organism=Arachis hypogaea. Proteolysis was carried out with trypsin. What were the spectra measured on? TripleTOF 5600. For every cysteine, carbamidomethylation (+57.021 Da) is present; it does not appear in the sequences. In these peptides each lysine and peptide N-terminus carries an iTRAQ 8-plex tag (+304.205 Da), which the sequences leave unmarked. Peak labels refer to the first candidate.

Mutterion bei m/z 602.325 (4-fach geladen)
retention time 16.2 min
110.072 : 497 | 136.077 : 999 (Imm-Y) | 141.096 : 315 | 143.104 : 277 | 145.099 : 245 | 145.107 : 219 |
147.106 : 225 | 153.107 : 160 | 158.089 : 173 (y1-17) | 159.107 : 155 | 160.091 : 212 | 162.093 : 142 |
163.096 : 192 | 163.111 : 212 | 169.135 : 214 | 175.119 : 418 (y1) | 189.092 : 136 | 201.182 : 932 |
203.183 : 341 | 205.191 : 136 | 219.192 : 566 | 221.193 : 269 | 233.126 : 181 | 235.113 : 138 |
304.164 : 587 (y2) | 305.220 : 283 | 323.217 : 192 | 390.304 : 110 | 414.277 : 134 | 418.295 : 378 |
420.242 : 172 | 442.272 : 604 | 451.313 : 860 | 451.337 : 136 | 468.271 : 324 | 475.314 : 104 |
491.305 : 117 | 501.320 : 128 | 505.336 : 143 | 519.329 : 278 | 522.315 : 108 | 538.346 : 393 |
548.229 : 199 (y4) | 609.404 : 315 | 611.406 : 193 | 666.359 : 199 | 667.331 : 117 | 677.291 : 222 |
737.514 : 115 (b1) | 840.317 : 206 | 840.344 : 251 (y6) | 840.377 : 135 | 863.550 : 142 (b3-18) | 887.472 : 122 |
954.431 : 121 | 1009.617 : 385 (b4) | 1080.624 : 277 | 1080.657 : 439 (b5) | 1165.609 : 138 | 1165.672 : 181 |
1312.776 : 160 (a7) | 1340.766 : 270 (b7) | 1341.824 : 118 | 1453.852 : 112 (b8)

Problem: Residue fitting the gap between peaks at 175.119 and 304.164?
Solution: Measured gap 129.045 versus residue mass 129.043: a match to glutamate (E).

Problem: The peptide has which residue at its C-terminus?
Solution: Arginine (R).

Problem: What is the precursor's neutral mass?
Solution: With 1.00728 as the proton mass, (m/z − 1.00728) × 4 = 2405.271 Da.

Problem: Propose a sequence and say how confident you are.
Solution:
* KGSQAPYLIYEEDER (99%)

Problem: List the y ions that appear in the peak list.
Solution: y1, y2, y4 and y6.